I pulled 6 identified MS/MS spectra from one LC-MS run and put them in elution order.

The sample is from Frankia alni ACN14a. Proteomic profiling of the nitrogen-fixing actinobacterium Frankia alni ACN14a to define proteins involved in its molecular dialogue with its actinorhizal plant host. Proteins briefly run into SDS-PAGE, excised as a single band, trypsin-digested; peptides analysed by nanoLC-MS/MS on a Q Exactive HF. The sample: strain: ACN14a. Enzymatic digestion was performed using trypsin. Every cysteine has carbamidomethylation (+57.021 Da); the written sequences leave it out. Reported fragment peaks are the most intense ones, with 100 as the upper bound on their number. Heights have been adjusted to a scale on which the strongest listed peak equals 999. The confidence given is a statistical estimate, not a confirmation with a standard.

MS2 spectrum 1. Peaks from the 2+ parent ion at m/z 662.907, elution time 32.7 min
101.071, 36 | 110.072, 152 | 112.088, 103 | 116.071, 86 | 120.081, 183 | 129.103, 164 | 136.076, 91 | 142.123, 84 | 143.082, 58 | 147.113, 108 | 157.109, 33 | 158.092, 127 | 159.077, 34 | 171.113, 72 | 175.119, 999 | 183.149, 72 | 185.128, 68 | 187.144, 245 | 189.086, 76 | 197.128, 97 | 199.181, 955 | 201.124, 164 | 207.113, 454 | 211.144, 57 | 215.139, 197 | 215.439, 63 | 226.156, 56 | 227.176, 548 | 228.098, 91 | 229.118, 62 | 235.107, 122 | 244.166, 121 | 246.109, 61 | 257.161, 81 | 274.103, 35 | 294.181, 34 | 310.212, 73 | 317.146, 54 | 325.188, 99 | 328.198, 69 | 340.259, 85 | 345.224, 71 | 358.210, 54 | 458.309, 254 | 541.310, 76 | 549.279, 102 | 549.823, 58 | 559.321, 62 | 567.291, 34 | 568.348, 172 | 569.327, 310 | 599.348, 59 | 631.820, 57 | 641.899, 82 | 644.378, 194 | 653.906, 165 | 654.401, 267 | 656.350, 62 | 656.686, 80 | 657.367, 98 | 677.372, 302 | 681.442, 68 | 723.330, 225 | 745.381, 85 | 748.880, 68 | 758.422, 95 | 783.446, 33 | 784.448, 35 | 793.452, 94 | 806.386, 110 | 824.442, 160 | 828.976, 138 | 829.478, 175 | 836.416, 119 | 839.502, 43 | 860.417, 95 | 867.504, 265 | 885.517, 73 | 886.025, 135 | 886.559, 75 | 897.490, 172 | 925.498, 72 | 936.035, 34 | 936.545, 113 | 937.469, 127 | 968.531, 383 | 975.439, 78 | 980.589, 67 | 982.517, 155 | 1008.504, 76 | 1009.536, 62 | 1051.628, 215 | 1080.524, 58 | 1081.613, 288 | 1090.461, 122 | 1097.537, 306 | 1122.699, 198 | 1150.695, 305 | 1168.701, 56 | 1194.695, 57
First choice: ILIANRGEIAVR (0.99)
Matched peaks: y1 (175.119) | y3 (345.224) | y4 (458.309) | y6 (644.378) | y10++ (549.823) | b2 (227.176) | b3 (340.259) | b6 (681.442) | b8 (867.504) | b9 (980.589) | b10 (1051.628) | b11 (1150.695) | y1-H2O (157.109) | y1-NH3 (158.092) | y2-NH3 (257.161) | y3-NH3 (328.198) | y7-NH3 (783.446) | y8-NH3 (897.490) | y9-NH3 (968.531) | y10-NH3 (1081.613) | y10-NH3++ (541.310) | y11-NH3 (1194.695) | a2 (199.181) | a11 (1122.699) | prec-H2O++ (653.906) | internal AV (171.113) | internal IA (185.128) | imm(R-NH3) (112.088)
Looks chimeric with: STGAATLGGDEAFK (2+), giving y1 (147.113) | b2 (189.086) | b3 (246.109) | y2 (294.181) | b4 (317.146) | y7 (723.330) | y8 (836.416) | y9 (937.469) | y10 (1008.504)

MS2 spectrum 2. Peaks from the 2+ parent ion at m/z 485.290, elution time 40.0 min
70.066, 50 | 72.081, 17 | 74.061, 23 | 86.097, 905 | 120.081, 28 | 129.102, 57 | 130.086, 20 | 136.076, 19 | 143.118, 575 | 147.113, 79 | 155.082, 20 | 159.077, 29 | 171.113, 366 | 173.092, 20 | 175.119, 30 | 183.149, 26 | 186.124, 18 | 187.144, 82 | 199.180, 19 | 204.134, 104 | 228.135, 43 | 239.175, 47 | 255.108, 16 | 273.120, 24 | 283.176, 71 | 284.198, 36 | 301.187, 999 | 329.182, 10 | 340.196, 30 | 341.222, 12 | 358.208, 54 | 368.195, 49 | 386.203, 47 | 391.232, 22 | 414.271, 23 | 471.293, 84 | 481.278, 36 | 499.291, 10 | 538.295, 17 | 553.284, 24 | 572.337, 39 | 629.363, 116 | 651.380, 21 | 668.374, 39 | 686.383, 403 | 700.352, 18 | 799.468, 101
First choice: GLLGGTGLPGK (0.99)
Matched peaks: y1 (147.113) | y2 (204.134) | y3 (301.187) | y4 (414.271) | y5 (471.293) | y6 (572.337) | y7 (629.363) | y8 (686.383) | y9 (799.468) | b2 (171.113) | b3 (284.198) | b4 (341.222) | b6 (499.291) | y1-H2O (129.102) | y1-NH3 (130.086) | y2-H2O (186.124) | y3-H2O (283.176) | y8-H2O (668.374) | y9-H2O++ (391.232) | b6-H2O (481.278) | b7-H2O (538.295) | b8-H2O (651.380) | a2 (143.118) | internal PG (155.082) | internal GT (159.077) | internal LGG (228.135) | internal GGTG (273.120) | internal LGGT (329.182) | imm(P) (70.066) | imm(T) (74.061) | imm(L/I) (86.097)

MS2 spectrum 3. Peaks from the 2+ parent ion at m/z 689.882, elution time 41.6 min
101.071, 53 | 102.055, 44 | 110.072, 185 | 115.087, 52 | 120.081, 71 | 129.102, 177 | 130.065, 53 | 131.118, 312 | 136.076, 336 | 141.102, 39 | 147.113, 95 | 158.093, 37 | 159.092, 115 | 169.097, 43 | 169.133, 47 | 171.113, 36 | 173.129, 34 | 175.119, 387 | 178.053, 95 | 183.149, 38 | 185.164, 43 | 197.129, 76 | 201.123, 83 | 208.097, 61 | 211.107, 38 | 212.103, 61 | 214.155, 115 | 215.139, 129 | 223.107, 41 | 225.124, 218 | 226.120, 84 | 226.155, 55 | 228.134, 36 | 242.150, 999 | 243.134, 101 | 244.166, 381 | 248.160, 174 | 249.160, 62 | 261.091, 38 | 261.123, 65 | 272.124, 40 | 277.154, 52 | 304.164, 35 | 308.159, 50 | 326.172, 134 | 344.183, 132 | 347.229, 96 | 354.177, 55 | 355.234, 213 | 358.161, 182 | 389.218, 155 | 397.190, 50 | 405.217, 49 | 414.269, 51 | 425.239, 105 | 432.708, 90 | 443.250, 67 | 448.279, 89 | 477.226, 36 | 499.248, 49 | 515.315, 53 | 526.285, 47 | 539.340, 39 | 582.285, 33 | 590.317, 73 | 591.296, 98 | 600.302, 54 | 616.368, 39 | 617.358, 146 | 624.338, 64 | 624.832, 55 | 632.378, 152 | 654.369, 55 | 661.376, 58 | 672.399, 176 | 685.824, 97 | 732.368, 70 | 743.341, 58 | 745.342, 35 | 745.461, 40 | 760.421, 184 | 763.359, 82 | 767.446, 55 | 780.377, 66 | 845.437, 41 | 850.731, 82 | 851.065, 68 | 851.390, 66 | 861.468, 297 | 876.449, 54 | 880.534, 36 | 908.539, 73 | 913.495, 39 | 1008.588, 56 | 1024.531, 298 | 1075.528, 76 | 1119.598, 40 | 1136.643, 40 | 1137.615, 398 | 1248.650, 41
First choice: IQLYTSGTTGLPK (0.99)
Matched peaks: y1 (147.113) | y2 (244.166) | y4 (414.269) | y5 (515.315) | y6 (616.368) | y8 (760.421) | y9 (861.468) | y10 (1024.531) | y11 (1137.615) | b2 (242.150) | b3 (355.234) | y1-H2O (129.102) | y2-H2O (226.155) | y11-H2O (1119.598) | y12-NH3 (1248.650) | y12-H2O++ (624.338) | y12-NH3++ (624.832) | b2-NH3 (225.124) | a2 (214.155) | imm(Q) (101.071) | imm(Y) (136.076)

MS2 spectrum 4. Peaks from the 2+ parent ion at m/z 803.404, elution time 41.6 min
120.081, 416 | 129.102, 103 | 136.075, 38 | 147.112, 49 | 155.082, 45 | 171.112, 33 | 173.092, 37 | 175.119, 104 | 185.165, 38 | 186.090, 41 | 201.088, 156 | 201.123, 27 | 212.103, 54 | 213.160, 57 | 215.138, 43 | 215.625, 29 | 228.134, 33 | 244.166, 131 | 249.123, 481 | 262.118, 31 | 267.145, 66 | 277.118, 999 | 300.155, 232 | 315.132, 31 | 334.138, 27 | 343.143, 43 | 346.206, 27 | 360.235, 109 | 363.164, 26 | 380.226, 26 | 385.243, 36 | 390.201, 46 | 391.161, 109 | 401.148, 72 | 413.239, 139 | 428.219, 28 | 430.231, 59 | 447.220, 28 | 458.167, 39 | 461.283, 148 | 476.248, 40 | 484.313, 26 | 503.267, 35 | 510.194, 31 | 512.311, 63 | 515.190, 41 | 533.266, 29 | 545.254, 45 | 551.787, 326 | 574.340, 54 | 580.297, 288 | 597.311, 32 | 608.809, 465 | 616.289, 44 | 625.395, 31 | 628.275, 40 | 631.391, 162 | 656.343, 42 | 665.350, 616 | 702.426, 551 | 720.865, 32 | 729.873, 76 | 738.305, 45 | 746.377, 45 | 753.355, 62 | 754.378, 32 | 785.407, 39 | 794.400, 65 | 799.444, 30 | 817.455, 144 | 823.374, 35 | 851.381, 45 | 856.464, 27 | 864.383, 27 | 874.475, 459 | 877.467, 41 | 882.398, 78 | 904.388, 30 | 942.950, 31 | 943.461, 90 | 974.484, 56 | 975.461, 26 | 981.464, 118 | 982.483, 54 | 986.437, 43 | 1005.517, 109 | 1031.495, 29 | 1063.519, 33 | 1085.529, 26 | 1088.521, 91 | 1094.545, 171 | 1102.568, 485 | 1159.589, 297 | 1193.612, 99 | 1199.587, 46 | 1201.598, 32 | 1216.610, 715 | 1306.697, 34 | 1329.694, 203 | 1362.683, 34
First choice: FEIGGPMGDAGLTGRK (0.99)
Matched peaks: y1 (147.112) | y3 (360.235) | y4 (461.283) | y6 (631.391) | y7 (702.426) | y8 (817.455) | y9 (874.475) | y10 (1005.517) | y11 (1102.568) | y11++ (551.787) | y12 (1159.589) | y12++ (580.297) | y13 (1216.610) | y13++ (608.809) | y14 (1329.694) | y14++ (665.350) | y15++ (729.873) | b2 (277.118) | b3 (390.201) | b4 (447.220) | b9 (904.388) | y1-H2O (129.102) | y8-H2O (799.444) | y9-H2O (856.464) | y13-NH3 (1199.587) | y14-H2O++ (656.343) | y15-H2O++ (720.865) | a2 (249.123) | prec-H2O++ (794.400) | internal GP (155.082) | internal IG (171.112) | internal GGP (212.103) | internal LT (215.138) | internal IGG (228.134) | internal GGPM (343.143) | internal PMGD (401.148) | imm(F) (120.081)
Looks chimeric with: AEVLVLVEHADGEPK (2+), giving b2 (201.088) | y2 (244.166) | b3 (300.155) | b4 (413.239) | y4 (430.231) | b5 (512.311) | y5 (545.254) | y6 (616.289) | b6 (625.395) | y7 (753.355) | y8 (882.398) | y9 (981.464) | y10 (1094.545) | y11 (1193.612) | y12 (1306.697) | b13 (1362.683)

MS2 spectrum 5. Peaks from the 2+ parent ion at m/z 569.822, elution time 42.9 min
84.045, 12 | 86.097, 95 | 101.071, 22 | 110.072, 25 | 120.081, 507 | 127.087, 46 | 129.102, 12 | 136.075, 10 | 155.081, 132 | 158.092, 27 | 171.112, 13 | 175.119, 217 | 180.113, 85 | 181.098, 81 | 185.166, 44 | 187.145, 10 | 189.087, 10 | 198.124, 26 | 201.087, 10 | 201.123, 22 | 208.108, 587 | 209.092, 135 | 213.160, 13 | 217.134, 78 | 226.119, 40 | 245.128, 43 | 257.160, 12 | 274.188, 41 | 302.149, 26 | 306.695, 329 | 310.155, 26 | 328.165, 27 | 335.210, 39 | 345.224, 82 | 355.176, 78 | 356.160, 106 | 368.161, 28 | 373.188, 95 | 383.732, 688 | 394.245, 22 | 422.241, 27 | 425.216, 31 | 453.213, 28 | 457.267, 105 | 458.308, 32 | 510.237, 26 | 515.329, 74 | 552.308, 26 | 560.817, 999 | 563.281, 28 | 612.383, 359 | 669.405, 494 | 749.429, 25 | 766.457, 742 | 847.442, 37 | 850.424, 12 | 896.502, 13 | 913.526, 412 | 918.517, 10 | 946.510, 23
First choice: QPFPGPGLAVR (0.99)
Matched peaks: y1 (175.119) | y2 (274.188) | y3 (345.224) | y4 (458.308) | y5 (515.329) | y6 (612.383) | y6++ (306.695) | y7 (669.405) | y7++ (335.210) | y8 (766.457) | y8++ (383.732) | y9 (913.526) | y9++ (457.267) | b2 (226.119) | b3 (373.188) | y1-NH3 (158.092) | y2-NH3 (257.160) | y8-NH3 (749.429) | y9-NH3 (896.502) | b2-H2O (208.108) | b2-NH3 (209.092) | b3-H2O (355.176) | b3-NH3 (356.160) | b4-NH3 (453.213) | b5-NH3 (510.237) | b9-H2O (847.442) | b10-H2O (946.510) | a1 (101.071) | a2 (198.124) | prec-H2O++ (560.817) | internal PG-CO (127.087) | internal PG (155.081) | internal GL (171.112) | internal PF-CO (217.134) | internal PF (245.128) | internal FPG (302.149) | internal PGPGL (422.241) | imm(Q-NH3) (84.045) | imm(L/I) (86.097) | imm(F) (120.081)

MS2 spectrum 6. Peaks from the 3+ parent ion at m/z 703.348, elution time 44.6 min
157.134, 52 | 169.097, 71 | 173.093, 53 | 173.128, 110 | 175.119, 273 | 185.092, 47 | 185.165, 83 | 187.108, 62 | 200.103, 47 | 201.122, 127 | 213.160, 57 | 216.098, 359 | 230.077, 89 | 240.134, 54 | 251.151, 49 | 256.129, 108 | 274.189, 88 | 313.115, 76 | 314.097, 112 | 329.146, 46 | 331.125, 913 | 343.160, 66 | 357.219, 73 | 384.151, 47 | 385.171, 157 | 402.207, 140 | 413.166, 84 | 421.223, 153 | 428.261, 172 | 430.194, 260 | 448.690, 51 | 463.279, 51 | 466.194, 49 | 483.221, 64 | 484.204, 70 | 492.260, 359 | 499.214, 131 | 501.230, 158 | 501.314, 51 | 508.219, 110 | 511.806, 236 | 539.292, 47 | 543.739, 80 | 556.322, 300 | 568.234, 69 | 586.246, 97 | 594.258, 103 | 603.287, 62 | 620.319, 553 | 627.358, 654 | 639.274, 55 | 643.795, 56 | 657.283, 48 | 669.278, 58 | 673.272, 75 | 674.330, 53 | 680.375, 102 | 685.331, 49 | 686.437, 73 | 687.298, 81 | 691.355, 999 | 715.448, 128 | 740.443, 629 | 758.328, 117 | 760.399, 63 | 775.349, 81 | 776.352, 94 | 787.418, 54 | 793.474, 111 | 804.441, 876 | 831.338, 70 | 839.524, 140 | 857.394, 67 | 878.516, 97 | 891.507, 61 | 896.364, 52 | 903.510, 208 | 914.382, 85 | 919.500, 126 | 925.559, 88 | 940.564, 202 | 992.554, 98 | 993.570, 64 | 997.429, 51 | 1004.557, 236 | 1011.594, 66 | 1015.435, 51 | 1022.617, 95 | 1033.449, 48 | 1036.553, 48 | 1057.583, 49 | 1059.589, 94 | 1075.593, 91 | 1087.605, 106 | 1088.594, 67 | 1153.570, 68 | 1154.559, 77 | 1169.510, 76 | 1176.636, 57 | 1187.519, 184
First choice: TNDVAGDGTTTATVLAQAM[Oxidation]VR (0.99)
Matched peaks: y1 (175.119) | y2 (274.189) | y3 (421.223) | y4 (492.260) | y5 (620.319) | y6 (691.355) | y7 (804.441) | y8 (903.510) | y9 (1004.557) | y10 (1075.593) | y11 (1176.636) | b2 (216.098) | b3 (331.125) | b4 (430.194) | b5 (501.230) | b11 (1033.449) | y4-CH4SO (428.261) | y5-CH4SO (556.322) | y5-NH3 (603.287) | y6-CH4SO (627.358) | y6-NH3 (674.330) | y7-CH4SO (740.443) | y7-NH3 (787.418) | y9-CH4SO (940.564) | y10-CH4SO (1011.594) | y10-H2O (1057.583) | b3-H2O (313.115) | b3-NH3 (314.097) | b4-NH3 (413.166) | b5-H2O (483.221) | b5-NH3 (484.204) | b10-H2O (914.382) | b11-H2O (1015.435) | b13-H2O (1187.519) | internal TA (173.093) | internal TV-CO (173.128) | internal VL-CO (185.165) | internal AQ (200.103) | internal TV (201.122) | internal VL (213.160) | internal ND (230.077) | internal NDV (329.146) | internal DVAG (343.160)